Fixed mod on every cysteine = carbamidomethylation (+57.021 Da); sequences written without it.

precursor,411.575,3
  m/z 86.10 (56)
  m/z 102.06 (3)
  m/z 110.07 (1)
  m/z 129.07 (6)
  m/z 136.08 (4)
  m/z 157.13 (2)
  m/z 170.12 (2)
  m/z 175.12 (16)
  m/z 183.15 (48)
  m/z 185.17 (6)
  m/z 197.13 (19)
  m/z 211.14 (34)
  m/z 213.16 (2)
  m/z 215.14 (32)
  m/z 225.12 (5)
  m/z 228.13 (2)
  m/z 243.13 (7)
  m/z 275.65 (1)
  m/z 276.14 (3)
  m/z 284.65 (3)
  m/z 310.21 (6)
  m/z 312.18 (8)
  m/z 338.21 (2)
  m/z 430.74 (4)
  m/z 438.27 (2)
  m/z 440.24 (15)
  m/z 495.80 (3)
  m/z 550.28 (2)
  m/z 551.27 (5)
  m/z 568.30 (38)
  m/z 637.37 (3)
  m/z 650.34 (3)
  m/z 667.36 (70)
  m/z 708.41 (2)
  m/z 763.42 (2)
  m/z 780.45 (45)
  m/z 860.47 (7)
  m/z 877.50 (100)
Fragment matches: y1+ +R at 175.12 | y2+ +H at 312.18 | y3+ +Q at 440.24 | y4+ +Q at 568.30 | y4++ at 284.65 | y5+ +V at 667.36 | y6+ +L at 780.45 | y7+ +P at 877.50 | y8++ +L at 495.80 | b2+ +EI at 243.13 | y4-H2O+ at 550.28 | y4-NH3+ at 551.27 | y4-NH3++ at 276.14 | y5-NH3+ at 650.34 | y6-NH3+ at 763.42 | y7-NH3+ at 860.47 | y7-NH3++ at 430.74 | b2-H2O+ at 225.12 | b3-H2O+ at 338.21 | a1+ at 102.06 | a2+ at 215.14 | internal LP-CO at 183.15 | internal LV-CO at 185.17 | internal LP at 211.14 | internal LV at 213.16 | internal VQ at 228.13 | internal PLV at 310.21 | internal PLVQ at 438.27 | immonium L/I at 86.10 | immonium H at 110.07
Proposed peptides:
1) EILPLVQQHR (0.99)
Matched intensity: 93%
Species: Sordaria macrospora
Observed mass: 1231.703 Da
Order taken from the database: E1-I2

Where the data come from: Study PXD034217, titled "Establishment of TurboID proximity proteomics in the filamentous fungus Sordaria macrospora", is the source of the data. The sample was prepared from Sordaria macrospora. Sample details: material: mycelium; medium: Sordaria Westergaard's medium with 50 nM biotin and 40 mg/L arginine; time: 4 days growth; treatment: biotin boost 10 µM, 30 min; extract: biotin affinity purification (Strep-Tactin). Proteolytic enzyme: trypsin. Spectrometer: Q Exactive HF. These are deconvoluted peaks, so an ion of higher charge, the precursor included, can appear at its 1+ m/z.